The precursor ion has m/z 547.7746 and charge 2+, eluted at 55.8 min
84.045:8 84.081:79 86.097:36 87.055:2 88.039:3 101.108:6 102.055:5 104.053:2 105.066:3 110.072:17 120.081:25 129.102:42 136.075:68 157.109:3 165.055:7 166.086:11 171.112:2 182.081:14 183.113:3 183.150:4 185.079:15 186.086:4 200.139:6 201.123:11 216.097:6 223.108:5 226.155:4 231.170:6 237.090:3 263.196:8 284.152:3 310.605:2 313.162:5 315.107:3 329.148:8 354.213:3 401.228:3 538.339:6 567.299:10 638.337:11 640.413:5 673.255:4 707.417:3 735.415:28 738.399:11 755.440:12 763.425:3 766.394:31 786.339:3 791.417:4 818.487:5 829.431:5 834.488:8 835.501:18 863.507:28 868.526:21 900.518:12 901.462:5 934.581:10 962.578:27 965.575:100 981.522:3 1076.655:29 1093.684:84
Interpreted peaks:
m/z 84.045: immonium Q-NH3
m/z 87.055: immonium N
m/z 120.081: immonium F
m/z 136.075: immonium Y
m/z 166.086: y(1)
m/z 284.152: b(5)²⁺
m/z 329.148: y(2)
m/z 567.299: b(5)
m/z 638.337: b(6)
m/z 738.399: a(7)
m/z 766.394: b(7)
Best candidate: RQPNAAQYF [95%]
Modifications: none | Molecular formula: C49H71N15O14 | Share of listed intensity explained: 20% | Cleavages seen: 4 of 8 | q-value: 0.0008 | Protein: Polyhomeotic-like protein 1 (PHC1, P78364) | Protein positions: 45-53 | Neutral mass: 1093.535 Da | Residues whose order the peaks leave open: R1-A5

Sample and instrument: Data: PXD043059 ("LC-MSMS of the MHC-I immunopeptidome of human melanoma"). The analysed material came from Homo sapiens. Sample details: extract: MHC class I immunoprecipitated peptides. Data were acquired on peptides that had not been treated with a protease. Spectra from orbitrap.